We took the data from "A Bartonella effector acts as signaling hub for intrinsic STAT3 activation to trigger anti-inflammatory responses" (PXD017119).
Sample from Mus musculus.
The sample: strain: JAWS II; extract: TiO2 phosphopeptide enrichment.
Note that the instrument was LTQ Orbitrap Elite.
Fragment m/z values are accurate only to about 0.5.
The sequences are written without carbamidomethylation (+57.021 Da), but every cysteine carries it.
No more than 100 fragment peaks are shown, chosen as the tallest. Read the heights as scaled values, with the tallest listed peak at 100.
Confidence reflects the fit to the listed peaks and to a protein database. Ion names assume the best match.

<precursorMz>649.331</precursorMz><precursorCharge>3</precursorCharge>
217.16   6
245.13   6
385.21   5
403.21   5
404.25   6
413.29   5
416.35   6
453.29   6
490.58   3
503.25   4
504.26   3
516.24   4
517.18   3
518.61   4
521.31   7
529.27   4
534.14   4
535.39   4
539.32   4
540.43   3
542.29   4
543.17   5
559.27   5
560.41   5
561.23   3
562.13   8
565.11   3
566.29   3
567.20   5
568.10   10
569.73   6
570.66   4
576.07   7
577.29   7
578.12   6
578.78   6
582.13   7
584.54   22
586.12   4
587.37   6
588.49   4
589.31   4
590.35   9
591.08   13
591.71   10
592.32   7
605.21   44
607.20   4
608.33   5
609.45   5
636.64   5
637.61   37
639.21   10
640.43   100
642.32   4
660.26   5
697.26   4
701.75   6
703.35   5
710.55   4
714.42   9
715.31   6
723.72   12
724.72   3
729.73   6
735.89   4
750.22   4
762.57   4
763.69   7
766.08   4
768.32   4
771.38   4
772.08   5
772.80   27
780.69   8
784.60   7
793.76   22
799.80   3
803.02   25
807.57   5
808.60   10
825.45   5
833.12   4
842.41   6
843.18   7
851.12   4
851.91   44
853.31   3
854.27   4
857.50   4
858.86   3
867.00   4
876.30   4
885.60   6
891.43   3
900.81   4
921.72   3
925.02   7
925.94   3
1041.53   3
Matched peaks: y4 at 416.35, y14(2+) at 772.80, b2 at 245.13, b4 at 403.21, b10 at 1041.53, y8-H3PO4 at 807.57, y17-H3PO4(3+) at 584.54, y16-H2O(3+) or y11-H3PO4(2+) at 562.13, y16(3+) or b17-H3PO4(3+) at 568.10, y13(2+) or y14-H3PO4(2+) at 723.72, y16(2+) or b17-H3PO4(2+) at 851.91
Top hit: PFSAPKPQTSPS[Phospho]PKPATK
Confidence in the match: low
Other contenders: PFSAPKPQTS[Phospho]PSPKPATK, very low; PFSAPKPQT[Phospho]SPSPKPATK, very low
Source protein: Adenylyl cyclase-associated protein 1 (Cap1, P40124); Location: 298-315; Protein's organism: Mus musculus; Measured neutral mass: 1944.971 Da